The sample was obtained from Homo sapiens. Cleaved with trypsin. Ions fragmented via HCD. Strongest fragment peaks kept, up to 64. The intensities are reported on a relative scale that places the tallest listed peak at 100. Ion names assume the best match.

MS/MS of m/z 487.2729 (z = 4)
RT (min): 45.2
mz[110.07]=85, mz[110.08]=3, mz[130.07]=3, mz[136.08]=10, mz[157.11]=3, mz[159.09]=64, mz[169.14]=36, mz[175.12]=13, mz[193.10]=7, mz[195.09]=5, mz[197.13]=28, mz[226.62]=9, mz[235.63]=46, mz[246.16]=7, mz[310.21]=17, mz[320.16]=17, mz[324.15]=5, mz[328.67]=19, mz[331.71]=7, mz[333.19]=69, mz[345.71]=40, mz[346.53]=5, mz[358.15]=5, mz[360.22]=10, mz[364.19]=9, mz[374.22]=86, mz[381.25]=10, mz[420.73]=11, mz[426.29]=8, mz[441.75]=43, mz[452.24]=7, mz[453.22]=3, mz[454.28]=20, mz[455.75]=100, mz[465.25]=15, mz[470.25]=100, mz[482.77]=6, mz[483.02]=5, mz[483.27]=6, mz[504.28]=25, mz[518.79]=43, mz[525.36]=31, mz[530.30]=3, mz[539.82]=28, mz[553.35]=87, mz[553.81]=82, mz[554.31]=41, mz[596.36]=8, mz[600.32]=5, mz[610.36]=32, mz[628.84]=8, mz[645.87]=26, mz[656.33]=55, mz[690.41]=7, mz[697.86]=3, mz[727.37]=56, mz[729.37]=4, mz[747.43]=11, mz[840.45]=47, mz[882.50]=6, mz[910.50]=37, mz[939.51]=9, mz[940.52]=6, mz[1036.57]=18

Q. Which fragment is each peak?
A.
ion	m/z
y1 +R	175.12
y2 +A	246.16
y3 +S	333.19
y4 +H	470.25
y4^2+	235.63
y5 +W	656.33
y5^2+	328.67
y6 +A	727.37
y6^2+	364.19
y7 +L	840.45
y7^2+	420.73
y9 +PV	1036.57
y9^2+	518.79
y10^2+ +Y	600.32
y11^2+ +G	628.84
y12^3+ +H	465.25
b4	454.28
b5 +V	553.35
b6 +H	690.41
b6^2+	345.71
b7 +G	747.43
b7^2+	374.22
b8 +Y	910.50
b8^2+	455.75
b9^2+ +P	504.28
b10^2+ +V	553.81
b11^2+ +L	610.36
b12^2+ +A	645.87
y1-18	157.11
y4-18	452.24
y4-17	453.22
y4-18^2+	226.62
y5-17^2+	320.16
a4	426.29
a5	525.36
a8	882.50
p-18^4+	482.77
p-17^4+	483.02
PV-28 internal	169.14
HG internal	195.09
PV internal	197.13
PVL internal	310.21
WH internal	324.15
HGY internal	358.15
PVLA internal	381.25
imm. H	110.07
imm. Y	136.08
imm. W	159.09
p-17^4+ isotope	483.27

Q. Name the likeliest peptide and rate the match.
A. RPSLVHGYPVLAWHSAR
P(correct): 99%

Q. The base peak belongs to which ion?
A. The peak at m/z 470.25 is y4: the last 4 residues (HSAR), charge 1+.

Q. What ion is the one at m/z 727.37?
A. The peak at m/z 727.37 belongs to y6, i.e. the last 6 residues (AWHSAR), charge 1+.

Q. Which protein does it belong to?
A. Farnesyl pyrophosphate synthase (FDPS, P14324), residues 32 to 48.

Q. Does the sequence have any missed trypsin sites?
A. Zero missed sites.